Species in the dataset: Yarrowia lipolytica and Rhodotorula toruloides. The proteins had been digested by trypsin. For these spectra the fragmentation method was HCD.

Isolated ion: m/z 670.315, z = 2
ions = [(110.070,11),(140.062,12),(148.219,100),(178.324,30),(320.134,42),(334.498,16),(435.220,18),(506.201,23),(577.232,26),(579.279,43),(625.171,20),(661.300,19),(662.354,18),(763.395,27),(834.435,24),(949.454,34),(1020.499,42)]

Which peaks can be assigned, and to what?
* 435.22 = y5
* 662.35 = y7 +LN
* 763.40 = y8 +T
* 834.44 = y9 +A
* 949.45 = y10 +D
* 1020.50 = y11 +A
* 579.28 = y12^2+ +H
* 320.13 = b3 +(pyro)-QAH
* 506.20 = b5 +AD
* 577.23 = b6 +A
* 661.30 = precursor-H2O^2+
* 110.07 = immonium H

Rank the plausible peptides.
{"(pyro)-QAHADATLNSSGGK": "high, 99%"}

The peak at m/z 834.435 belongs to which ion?
m/z 834.435 is identified as y9, representing the last 9 residues (ATLNSSGGK), charge 1+.

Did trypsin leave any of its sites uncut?
Missed cleavages: none.

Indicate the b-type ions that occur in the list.
b3, b5 and b6.